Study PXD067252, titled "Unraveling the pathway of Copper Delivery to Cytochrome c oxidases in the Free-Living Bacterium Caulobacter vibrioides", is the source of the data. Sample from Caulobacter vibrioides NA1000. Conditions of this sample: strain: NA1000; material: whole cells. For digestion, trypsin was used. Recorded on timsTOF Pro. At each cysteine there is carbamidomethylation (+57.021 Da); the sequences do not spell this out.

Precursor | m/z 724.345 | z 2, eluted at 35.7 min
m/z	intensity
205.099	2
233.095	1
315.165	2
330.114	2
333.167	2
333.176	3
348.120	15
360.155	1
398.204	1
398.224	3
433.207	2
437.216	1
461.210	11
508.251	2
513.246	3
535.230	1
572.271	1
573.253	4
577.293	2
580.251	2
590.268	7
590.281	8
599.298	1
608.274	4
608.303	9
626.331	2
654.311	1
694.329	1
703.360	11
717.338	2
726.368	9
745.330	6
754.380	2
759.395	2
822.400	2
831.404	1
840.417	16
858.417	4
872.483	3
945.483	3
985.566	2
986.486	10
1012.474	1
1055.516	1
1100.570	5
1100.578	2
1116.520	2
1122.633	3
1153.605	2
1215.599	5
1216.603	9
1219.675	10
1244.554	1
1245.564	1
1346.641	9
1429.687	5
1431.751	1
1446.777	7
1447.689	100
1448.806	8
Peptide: TMDLFHIQEEGK [very strong, 99%]
Mods: none; Formula: C63H98N16O21S; Theoretical neutral mass: 1446.6813 Da; Explained intensity: 73%; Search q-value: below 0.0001; Protein's organism: Caulobacter vibrioides
Peak labels:
mz,ion
333.18,y3
590.28,y5
703.36,y6
840.42,y7
1100.57,y9
1215.60,y10
608.30,y10²⁺
1346.64,y11
233.10,b2
348.12,b3
461.21,b4
608.27,b5
745.33,b6
858.42,b7
986.49,b8
1244.55,b10
315.17,y3-H2O
572.27,y5-H2O
573.25,y5-NH3
822.40,y7-H2O
599.30,y10-H2O²⁺
330.11,b3-H2O
590.27,b5-H2O
205.10,a2
433.21,a4
717.34,a6
1447.69,p
508.25,internal HIQE
513.25,internal DLFH
1245.56,b10 isotope
Likely co-fragmented peptide: VEPHLIELVQDR [z=2] - y6 759.40, y7 872.48, y8 985.57, y10 1219.68